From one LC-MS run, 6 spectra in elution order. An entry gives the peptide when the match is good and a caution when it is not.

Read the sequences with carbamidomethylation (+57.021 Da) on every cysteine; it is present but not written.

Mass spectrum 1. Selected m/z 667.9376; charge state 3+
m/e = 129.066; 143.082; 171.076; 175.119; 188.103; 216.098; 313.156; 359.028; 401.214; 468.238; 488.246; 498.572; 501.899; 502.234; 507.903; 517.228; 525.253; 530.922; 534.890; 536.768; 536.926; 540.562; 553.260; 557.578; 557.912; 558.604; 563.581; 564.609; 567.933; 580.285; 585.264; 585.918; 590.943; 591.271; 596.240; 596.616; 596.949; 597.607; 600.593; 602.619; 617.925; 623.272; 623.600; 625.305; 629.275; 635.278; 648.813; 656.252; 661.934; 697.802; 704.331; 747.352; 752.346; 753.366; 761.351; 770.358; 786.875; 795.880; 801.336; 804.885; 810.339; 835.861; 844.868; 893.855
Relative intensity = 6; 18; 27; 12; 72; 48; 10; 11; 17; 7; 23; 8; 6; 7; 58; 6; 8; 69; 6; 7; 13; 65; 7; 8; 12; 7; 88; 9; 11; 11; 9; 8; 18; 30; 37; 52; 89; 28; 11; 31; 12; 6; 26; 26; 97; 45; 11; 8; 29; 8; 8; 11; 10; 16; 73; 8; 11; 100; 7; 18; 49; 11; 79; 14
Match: NTPS(ph)QHSHS(ph)IQHSPER (95%)
Precursor mass error: +0.9 ppm
Explained intensity: 34%
Bond coverage: 9 of 15
Protein match: Bcl-2-associated transcription factor 1 (BCLAF1, Q9NYF8)
Annotated peaks:
ion	m/z
y1	175.119
a2	188.103
b2	216.098
y3	401.214
y8-H3PO4++	468.238
y4	488.246
y8++	517.228
y9-H3PO4++	536.768
y10-H3PO4++	580.285
y14+++	596.240
y5	625.305
y10++	629.275
precursor-H3PO4+++	635.278
y11-H3PO4++	648.813
precursor-H2O+++	661.934
y11++	697.802
y6	753.366
y14-H3PO4++	844.868
y14++	893.855

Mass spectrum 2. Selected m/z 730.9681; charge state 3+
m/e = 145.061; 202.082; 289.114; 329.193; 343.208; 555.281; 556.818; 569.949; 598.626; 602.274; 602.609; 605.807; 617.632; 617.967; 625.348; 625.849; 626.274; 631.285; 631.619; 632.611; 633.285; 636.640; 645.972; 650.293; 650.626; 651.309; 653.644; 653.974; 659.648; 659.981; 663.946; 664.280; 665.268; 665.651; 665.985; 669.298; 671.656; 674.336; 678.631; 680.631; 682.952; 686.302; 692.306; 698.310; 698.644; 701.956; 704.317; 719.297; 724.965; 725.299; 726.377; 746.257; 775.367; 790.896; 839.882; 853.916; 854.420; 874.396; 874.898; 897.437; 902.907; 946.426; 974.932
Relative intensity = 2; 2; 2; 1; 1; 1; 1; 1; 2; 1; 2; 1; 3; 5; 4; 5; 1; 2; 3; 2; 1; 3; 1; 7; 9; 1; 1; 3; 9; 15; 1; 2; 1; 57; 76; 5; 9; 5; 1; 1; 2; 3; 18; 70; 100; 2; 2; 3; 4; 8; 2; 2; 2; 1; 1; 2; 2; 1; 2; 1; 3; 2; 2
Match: SGGSGS(ph)ESDHTT(ph)RSSLRGPR (35%) or SGGSGS(ph)ESDHTTRS(ph)SLRGPR (35%) or SGGSGS(ph)ESDHT(ph)TRSSLRGPR (15%) or SGGSGS(ph)ESDHTTRSS(ph)LRGPR (15%)
The peaks do not settle the modification site.
Protein match: Segment polarity protein dishevelled homolog DVL-3 (DVL3, Q92997)
Annotated peaks under the best match:
ion	m/z
b2	145.061
b3	202.082
b4	289.114
y3	329.193
y6++	343.208
y9++	555.281
y10-H3PO4++	556.818
y10++	605.807
y11-H3PO4++	625.348
y11-H3PO4++ isotope	625.849
y17+++	663.946
y17+++ isotope	664.280
y11++	674.336
y18+++	682.952
precursor-H3PO4+++	698.310
precursor-H3PO4+++ isotope	698.644
y19+++	701.956
precursor-H2O+++	724.965
precursor-NH3+++	725.299
y13-H3PO4++	726.377
b9-H3PO4	746.257
y13++	775.367
y14-H3PO4++	790.896
y14++	839.882
y15-H3PO4++	874.396
y15-H3PO4++ isotope	874.898
y16-H3PO4++	902.907
y17-H3PO4++	946.426
y18-H3PO4++	974.932

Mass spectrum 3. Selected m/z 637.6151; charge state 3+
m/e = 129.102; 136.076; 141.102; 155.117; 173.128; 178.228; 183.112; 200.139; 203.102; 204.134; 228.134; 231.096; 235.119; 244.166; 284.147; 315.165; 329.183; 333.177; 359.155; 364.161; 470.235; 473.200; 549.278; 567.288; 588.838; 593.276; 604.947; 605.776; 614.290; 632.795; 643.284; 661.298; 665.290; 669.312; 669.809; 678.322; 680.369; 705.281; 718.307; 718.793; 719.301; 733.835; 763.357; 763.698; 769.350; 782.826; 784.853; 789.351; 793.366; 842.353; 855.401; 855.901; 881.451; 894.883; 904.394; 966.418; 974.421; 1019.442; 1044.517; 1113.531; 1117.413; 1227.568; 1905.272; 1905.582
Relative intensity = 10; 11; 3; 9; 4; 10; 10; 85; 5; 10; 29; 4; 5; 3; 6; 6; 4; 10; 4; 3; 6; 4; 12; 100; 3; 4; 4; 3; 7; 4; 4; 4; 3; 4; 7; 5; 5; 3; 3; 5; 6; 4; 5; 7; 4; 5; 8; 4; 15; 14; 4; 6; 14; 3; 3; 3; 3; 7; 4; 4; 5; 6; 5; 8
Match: NLTEQNS(ph)YSNIPHEGK (99%)
Precursor mass error: +1.4 ppm
Explained intensity: 75%
Bond coverage: 10 of 15
Annotated peaks:
ion	m/z
y1-H2O	129.102
immonium Y	136.076
a2	200.139
internal TE-CO	203.102
y2	204.134
b2	228.134
internal TE	231.096
internal PH	235.119
y5++	284.147
y3-H2O	315.165
b3	329.183
y3	333.177
internal TEQ	359.155
internal PHE	364.161
y4	470.235
internal TEQN	473.200
y5-H2O	549.278
y5	567.288
precursor-H3PO4+++	604.947
y11-H3PO4++	614.290
y12-H3PO4++	678.322
y6	680.369
y12-H2O++	718.307
y12-NH3++	718.793
y12-NH3++ isotope	719.301
b7-H3PO4	769.350
y13-H2O++	782.826
y14-H3PO4++	793.366
y14++	842.353
y8	881.451
b9-H3PO4	1019.442
y9	1044.517
y10-H3PO4	1113.531
b9	1117.413
y11-H3PO4	1227.568

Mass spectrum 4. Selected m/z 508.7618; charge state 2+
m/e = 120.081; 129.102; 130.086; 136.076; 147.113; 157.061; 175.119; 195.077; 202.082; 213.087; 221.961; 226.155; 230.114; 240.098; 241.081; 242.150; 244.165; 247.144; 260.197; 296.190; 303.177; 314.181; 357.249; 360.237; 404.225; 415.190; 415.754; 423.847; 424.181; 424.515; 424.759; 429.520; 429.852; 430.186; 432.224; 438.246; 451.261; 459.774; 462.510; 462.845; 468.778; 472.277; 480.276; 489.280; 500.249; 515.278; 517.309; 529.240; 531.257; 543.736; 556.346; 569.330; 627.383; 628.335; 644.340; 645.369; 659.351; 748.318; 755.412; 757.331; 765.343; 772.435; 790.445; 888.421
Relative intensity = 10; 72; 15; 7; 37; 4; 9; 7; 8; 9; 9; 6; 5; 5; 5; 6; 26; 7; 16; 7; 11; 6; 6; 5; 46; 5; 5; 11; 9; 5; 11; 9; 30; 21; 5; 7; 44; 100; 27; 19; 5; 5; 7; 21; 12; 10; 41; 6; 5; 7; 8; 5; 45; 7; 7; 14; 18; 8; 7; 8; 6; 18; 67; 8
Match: KYAS(ph)NLLK (99%)
Precursor mass error: -1.3 ppm
Explained intensity: 46%
Bond coverage: 4 of 7
Protein match: Segment polarity protein dishevelled homolog DVL-3 (DVL3, Q92997)
Annotated peaks:
ion	m/z
y1-H2O	129.102
y1-NH3	130.086
immonium Y	136.076
y1	147.113
y4++	244.165
y2	260.197
b4-H3PO4	432.224
precursor-H3PO4++	459.774
precursor-NH3++	500.249
y5-H3PO4	556.346
y6-H3PO4	627.383
b6-H3PO4	659.351
b6	757.331
b7-H3PO4	772.435
y7-H3PO4	790.445
y7	888.421

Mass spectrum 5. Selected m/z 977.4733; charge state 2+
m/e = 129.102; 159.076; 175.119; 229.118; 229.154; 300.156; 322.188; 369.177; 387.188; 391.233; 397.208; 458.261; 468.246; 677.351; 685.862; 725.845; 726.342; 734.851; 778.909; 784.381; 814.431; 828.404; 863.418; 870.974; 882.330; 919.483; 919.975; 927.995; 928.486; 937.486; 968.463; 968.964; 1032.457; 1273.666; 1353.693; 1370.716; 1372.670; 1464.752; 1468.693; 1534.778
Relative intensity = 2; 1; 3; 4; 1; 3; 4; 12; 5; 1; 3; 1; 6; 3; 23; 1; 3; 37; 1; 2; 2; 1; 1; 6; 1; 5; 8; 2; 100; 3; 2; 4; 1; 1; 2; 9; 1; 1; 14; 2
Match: DLASVPPELTASRQS(ph)FR (50%) or DLASVPPELTAS(ph)RQSFR (30%) or DLASVPPELT(ph)ASRQSFR (15%)
The peaks do not settle the modification site.
Protein match: Segment polarity protein dishevelled homolog DVL-3 (DVL3, Q92997)
Annotated peaks under the best match:
ion	m/z
internal AS	159.076
y1	175.119
b2	229.118
b3	300.156
y2	322.188
b4-H2O	369.177
b4	387.188
b5-H2O	468.246
y12-H3PO4++	685.862
y12-H2O++	725.845
y12-NH3++	726.342
y12++	734.851
y14-H3PO4++	778.909
y13++	784.381
y15-H3PO4++	814.431
y15++	863.418
y16-H3PO4++	870.974
precursor-H3PO4++	928.486
precursor-H2O++	968.463
precursor-NH3++	968.964
y8	1032.457
y11-H3PO4	1273.666
y12-H3PO4	1370.716
y12	1468.693
b15-H3PO4	1534.778

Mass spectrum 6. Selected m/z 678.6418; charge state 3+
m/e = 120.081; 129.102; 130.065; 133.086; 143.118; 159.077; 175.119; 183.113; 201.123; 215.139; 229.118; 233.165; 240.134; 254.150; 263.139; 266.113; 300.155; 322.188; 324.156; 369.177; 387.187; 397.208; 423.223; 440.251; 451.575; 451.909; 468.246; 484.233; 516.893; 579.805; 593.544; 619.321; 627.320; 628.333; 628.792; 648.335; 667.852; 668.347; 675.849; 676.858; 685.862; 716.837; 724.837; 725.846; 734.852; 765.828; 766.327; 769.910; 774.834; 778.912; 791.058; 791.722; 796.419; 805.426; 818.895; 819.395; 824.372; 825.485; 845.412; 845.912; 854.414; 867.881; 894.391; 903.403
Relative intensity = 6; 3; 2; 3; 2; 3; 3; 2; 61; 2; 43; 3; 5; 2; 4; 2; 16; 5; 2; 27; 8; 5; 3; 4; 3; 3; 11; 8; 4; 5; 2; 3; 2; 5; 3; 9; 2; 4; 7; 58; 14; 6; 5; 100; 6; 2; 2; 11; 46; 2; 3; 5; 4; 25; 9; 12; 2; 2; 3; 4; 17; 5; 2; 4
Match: DLASVPPELTAS(ph)RQS(ph)FR (45%) or DLASVPPELT(ph)ASRQS(ph)FR (25%) or DLASVPPELT(ph)AS(ph)RQSFR (15%)
The peaks do not settle the modification site.
Protein match: Segment polarity protein dishevelled homolog DVL-3 (DVL3, Q92997)
Annotated peaks under the best match:
ion	m/z
immonium F	120.081
internal AS	159.077
y1	175.119
a2	201.123
internal LT	215.139
b2	229.118
b3	300.155
y2	322.188
internal PPE	324.156
b4-H2O	369.177
b4	387.187
internal VPPE	423.223
b5-H2O	468.246
y10-H3PO4++	628.792
y12-H3PO4++	725.846
y12-H2O++	765.828
y12-NH3++	766.327
y12++	774.834
y14-H3PO4++	818.895
y14-H3PO4++ isotope	819.395
y13++	824.372
y15-H3PO4++	854.414
y14++	867.881
y15-H2O++	894.391
y15++	903.403

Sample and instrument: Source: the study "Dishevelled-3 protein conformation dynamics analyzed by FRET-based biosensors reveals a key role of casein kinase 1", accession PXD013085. The sample derives from Homo sapiens. FLAG-DVL3 immunoprecipitation from HEK293, SDS-PAGE band excision, trypsin then chymotrypsin digestion; 1/10 analysed directly, rest TiO2 phosphopeptide-enriched; nanoLC C18 65 min gradient, Orbitrap Elite or Fusion Lumos, DDA HCD. Recorded for this sample: strain: HEK293; material: immunoprecipitated FLAG-DVL3 gel band from cells; genotype: FLAG-DVL3 overexpression; extract: TiO2 phosphopeptide enrichment; method: nanoLC-MS/MS DDA HCD, 65 min gradient. The proteins were cleaved with trypsin. The experiment used HCD for fragmentation.